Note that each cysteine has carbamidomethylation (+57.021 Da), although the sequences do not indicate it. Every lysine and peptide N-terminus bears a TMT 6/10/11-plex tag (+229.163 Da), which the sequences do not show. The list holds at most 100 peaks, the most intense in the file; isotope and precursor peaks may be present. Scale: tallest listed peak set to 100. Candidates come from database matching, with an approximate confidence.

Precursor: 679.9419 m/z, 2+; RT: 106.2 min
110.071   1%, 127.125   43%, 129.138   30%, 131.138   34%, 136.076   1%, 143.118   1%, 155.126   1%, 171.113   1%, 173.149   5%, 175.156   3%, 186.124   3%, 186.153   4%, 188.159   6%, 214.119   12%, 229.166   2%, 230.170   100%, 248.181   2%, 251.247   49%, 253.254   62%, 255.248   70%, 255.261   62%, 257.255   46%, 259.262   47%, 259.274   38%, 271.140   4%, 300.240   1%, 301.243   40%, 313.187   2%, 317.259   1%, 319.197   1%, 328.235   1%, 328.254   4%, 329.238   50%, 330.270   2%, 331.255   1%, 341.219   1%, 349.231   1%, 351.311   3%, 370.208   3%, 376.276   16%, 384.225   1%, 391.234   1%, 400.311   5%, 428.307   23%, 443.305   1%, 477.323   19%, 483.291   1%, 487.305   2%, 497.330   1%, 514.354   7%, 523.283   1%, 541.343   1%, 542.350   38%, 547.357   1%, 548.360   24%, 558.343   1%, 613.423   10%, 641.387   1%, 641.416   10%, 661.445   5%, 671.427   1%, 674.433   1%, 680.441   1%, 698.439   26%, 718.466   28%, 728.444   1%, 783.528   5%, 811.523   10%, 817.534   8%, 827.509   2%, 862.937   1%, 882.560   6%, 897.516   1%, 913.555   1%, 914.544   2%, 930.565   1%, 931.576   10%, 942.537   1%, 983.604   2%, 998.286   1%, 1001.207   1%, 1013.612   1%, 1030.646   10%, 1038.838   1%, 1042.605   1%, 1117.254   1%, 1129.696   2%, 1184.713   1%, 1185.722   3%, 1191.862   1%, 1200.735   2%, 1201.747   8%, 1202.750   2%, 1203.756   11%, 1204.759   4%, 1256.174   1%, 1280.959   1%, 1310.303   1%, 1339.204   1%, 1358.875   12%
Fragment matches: 376.276 (y1 +K), 477.323 (y2 +T), 548.360 (y3 +A), 661.445 (y4 +I), 718.466 (y5 +G), 817.534 (y6 +V), 931.576 (y7 +N), 1030.646 (y8 +V), 329.238 (b1 +V), 428.307 (b2 +V), 542.350 (b3 +N), 641.416 (b4 +V), 698.439 (b5 +G), 811.523 (b6 +I), 882.560 (b7 +A), 983.604 (b8 +T), 914.544 (y7-17), 1013.612 (y8-17), 301.243 (a1), 400.311 (a2), 514.354 (a3), 613.423 (a4), 783.528 (a6), 671.427 (precursor-17^2), 1358.875 (precursor), 271.140 (internal NVG), 313.187 (internal VNV), 341.219 (internal VGIA), 370.208 (internal VNVG), 384.225 (internal NVGI), 230.170 (intact tag), 127.125 (reporter ion), 129.138 (reporter ion), 131.138 (reporter ion)
Best match: VVNVGIATK
Confidence: 99%
Formula: C56[13C]8H113N13[15N]2O16; Monoisotopic mass: 1357.8699 Da; Precursor mass error: -0.5 ppm; Share of listed intensity explained: 54%; Bonds covered: 8 of 8; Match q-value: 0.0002; Taxon: Mytilus galloprovincialis; Precursor neutral mass: 1357.869 Da; Residues the ladder does not order: none

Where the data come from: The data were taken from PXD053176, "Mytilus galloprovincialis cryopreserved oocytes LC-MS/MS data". Sample source (organism): Mytilus galloprovincialis. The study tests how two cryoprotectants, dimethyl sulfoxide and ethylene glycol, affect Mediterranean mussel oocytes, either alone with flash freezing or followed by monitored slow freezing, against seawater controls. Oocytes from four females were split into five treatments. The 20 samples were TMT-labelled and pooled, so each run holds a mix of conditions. Sample conditions: material: oocytes; multiplexed conditions: seawater control, DMSO 1.5 M, ethylene glycol 1.5 M, each cryoprotectant with flash freezing or monitored slow freezing; fraction: 7. For digestion, trypsin was used. Measured on LTQ Orbitrap Elite.